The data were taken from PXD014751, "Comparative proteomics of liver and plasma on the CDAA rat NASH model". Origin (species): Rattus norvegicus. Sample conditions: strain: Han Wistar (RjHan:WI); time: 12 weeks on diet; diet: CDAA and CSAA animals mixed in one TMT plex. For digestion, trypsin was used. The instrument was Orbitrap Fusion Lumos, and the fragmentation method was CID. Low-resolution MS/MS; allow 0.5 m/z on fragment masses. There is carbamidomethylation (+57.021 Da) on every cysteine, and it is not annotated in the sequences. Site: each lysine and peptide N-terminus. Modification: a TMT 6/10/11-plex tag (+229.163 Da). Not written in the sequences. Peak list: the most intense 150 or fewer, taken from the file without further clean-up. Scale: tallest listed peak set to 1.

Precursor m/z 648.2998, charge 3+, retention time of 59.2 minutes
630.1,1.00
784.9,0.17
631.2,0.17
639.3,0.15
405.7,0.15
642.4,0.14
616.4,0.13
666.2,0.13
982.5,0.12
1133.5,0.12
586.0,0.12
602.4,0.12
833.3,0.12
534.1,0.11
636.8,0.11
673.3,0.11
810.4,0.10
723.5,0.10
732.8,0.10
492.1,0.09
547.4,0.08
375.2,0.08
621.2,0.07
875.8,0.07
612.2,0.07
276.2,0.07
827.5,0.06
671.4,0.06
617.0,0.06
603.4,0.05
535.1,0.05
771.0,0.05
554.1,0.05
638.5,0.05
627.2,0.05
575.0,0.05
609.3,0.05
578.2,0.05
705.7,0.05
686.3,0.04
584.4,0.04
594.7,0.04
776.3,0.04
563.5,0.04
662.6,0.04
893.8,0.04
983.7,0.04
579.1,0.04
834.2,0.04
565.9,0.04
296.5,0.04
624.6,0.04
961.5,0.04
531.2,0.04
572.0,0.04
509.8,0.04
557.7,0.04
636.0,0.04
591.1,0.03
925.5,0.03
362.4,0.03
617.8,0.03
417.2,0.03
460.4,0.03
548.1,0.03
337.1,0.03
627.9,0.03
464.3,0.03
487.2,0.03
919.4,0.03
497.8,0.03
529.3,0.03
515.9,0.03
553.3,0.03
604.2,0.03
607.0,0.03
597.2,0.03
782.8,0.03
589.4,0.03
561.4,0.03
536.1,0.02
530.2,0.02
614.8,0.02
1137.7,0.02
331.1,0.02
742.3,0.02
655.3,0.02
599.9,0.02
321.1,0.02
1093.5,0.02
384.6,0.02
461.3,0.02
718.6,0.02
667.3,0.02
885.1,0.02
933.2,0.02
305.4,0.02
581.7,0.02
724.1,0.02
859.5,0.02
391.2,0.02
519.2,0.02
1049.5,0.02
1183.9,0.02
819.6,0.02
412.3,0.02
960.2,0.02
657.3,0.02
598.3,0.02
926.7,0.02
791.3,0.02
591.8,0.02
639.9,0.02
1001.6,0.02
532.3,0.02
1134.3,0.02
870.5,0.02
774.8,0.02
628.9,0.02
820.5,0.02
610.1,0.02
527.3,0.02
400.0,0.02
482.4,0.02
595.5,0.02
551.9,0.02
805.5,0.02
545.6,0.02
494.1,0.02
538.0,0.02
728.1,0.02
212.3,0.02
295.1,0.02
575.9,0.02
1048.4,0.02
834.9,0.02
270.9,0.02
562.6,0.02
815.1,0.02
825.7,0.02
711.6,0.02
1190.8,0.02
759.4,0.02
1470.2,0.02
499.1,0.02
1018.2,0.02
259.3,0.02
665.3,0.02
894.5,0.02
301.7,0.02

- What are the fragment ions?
  y2: 276.2
y3: 375.2
y5: 609.3
y6: 666.2
y7: 723.5
y8: 810.4
y8++: 405.7
y9: 925.5
y10: 982.5
y10++: 492.1
y12++: 636.0
y13++: 671.4
b2: 487.2
b3: 602.4
b4: 673.3
b5: 833.3
b6: 961.5
b8: 1133.5
b10++: 639.3
b10-H2O++: 630.1
p-H2O+++: 642.4
b3 isotope: 603.4
y5 isotope: 610.1
y6 isotope: 667.3
b5 isotope: 834.2
y9 isotope: 926.7
y10 isotope: 983.7
b8 isotope: 1134.3

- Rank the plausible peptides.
  1) QEDACQGDSGGPHVTR (prob. 0.99)